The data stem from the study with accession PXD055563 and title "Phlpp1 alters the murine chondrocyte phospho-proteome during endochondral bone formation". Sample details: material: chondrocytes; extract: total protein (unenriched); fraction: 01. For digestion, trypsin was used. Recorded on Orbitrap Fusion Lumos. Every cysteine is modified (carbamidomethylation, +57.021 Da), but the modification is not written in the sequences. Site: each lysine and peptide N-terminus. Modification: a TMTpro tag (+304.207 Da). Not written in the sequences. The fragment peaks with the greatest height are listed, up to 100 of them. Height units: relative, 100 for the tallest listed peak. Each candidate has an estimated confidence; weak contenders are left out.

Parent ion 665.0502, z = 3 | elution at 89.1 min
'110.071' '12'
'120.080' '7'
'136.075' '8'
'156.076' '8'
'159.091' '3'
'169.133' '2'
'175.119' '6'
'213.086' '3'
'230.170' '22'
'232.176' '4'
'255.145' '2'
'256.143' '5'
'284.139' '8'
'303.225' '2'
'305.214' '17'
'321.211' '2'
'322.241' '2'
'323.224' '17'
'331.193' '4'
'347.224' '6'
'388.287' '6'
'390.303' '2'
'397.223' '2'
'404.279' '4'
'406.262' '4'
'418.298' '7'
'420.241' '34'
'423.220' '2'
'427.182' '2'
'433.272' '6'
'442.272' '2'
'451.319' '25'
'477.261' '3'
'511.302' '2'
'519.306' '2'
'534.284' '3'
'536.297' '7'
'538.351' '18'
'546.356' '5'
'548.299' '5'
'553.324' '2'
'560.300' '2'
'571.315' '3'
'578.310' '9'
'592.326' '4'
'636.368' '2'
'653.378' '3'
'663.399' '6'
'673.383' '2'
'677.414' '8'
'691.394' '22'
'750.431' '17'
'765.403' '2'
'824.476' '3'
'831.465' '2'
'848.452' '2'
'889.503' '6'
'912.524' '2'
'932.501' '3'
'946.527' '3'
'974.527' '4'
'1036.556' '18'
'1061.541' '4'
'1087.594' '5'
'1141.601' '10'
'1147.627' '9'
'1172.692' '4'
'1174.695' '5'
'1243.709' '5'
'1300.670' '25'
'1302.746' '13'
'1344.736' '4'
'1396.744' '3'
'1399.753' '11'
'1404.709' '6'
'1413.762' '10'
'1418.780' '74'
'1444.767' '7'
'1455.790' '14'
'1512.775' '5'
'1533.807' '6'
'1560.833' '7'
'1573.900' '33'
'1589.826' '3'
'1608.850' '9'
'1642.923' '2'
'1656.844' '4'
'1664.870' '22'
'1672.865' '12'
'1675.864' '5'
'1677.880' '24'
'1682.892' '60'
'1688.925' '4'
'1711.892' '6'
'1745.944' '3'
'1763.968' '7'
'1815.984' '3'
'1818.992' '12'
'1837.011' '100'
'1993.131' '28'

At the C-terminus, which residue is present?
K, that is, lysine.

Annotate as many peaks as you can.
y1 +K = 451.319; y2 +S = 538.351; y3 +D = 653.378; y4 +P = 750.431; y8 = 1302.746; y11 +GTL = 1573.900; b1 +N[Deamidated] = 420.241; b2 +G = 477.261; b3 +T = 578.310; b4 +L = 691.394; b6 +PW = 974.527; b8 +LR = 1243.709; b10 +PD = 1455.790; y5-NH3 = 889.503; b3-H2O = 560.300; b4-H2O = 673.383; a4 = 663.399; a6 = 946.527; precursor = 1993.131; int. LPW = 397.223; int. PWLR = 553.324; int. PWLRPD = 765.403; Imm-W = 159.091; whole tag = 305.214

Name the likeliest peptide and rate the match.
N[Deamidated]GTLPWLRPDSK
Confidence in the match: 0.99

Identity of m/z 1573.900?
The identity of the m/z 1573.900 peak is y11: the last 11 residues (GTLPWLRPDSK), charge 1+.